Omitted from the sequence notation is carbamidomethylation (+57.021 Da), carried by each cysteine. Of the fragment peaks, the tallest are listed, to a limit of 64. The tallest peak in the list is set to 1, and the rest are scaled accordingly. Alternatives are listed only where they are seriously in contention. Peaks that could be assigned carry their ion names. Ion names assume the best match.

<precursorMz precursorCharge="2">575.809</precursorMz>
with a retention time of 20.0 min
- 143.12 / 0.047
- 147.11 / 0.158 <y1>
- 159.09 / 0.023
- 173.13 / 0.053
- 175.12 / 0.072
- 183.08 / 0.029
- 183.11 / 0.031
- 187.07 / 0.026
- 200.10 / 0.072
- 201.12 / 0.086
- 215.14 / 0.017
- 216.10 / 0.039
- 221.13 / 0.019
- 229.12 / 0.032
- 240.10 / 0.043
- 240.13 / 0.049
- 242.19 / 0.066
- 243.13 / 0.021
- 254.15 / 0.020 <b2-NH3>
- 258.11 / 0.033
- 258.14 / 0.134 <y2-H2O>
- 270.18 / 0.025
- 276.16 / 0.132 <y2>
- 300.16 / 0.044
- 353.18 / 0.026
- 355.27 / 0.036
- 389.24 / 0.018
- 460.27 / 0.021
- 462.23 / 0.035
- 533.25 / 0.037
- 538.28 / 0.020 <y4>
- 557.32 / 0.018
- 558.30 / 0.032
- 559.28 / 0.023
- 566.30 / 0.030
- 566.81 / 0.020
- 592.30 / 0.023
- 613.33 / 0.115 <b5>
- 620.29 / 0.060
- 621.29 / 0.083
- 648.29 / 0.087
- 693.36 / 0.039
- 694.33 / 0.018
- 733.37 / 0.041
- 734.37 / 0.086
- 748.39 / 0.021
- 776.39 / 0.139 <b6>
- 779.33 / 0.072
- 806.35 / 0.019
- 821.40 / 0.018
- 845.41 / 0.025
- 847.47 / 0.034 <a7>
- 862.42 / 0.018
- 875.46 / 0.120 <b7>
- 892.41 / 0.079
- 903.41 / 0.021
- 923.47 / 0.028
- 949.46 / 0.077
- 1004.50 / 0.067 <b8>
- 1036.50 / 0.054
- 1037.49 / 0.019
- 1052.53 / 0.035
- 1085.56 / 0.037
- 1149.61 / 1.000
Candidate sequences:
1) K[Methyl]QINDYVEK | probable, 90%
Modified residues: methylation on K1; Calculated monoisotopic mass: 1149.6030 Da; Bonds covered: 4 of 8; Organism: Homo sapiens; Order not shown by the fragments: K1-D5

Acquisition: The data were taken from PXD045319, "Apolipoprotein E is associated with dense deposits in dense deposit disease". In terms of species, the sample is from Homo sapiens. Recorded for this sample: material: laser-microdissected glomeruli (FFPE kidney biopsy); clinical group: C3 glomerulonephritis. The peptides result from digestion with trypsin.